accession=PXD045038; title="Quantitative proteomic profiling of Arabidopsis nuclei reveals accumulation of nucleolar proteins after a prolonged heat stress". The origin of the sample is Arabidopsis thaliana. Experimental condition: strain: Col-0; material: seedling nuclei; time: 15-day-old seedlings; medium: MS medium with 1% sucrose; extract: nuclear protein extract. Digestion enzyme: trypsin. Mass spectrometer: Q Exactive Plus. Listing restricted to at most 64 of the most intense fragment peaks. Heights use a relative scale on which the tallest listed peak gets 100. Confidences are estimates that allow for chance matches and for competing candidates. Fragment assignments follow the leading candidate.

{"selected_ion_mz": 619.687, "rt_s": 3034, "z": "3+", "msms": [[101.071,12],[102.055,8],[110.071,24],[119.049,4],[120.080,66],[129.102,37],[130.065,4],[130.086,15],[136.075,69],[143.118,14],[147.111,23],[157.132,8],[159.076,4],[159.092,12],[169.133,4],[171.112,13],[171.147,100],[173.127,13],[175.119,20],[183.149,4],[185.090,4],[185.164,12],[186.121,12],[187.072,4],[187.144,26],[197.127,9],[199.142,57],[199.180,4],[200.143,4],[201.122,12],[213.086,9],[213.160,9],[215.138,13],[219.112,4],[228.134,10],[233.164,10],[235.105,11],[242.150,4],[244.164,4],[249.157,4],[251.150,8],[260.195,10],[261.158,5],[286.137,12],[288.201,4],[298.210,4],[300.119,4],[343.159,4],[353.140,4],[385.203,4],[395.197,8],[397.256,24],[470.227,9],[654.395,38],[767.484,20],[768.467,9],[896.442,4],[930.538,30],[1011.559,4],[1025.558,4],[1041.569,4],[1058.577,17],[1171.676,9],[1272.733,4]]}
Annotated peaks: 147.111 = y1, 260.195 = y2, 397.256 = y3, 654.395 = y6, 767.484 = y7, 930.538 = y8, 1171.676 = y10, 1272.733 = y11, 199.142 = b2, 298.210 = b3, 129.102 = y1-H2O, 130.086 = y1-NH3, 1041.569 = y9-NH3, 171.147 = a2, 143.118 = internal VA-CO, 159.076 = internal AD-CO, 171.112 = internal VA, 173.127 = internal SI-CO, 187.072 = internal AD, 187.144 = internal TL-CO, 197.127 = internal TL-H2O, 201.122 = internal SI, 215.138 = internal TL, 242.150 = internal LQ, 251.150 = internal IH, 286.137 = internal VAD, 385.203 = internal VVAD, 101.071 = immonium Q, 110.071 = immonium H, 136.075 = immonium Y, 200.143 = b2 iso1
Suggested sequence: VVVADTTLQYLGSIHLK [high, 99%]
Modifications: none | Formula: C85H141N21O25 | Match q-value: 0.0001 | Measured neutral mass: 1856.039 Da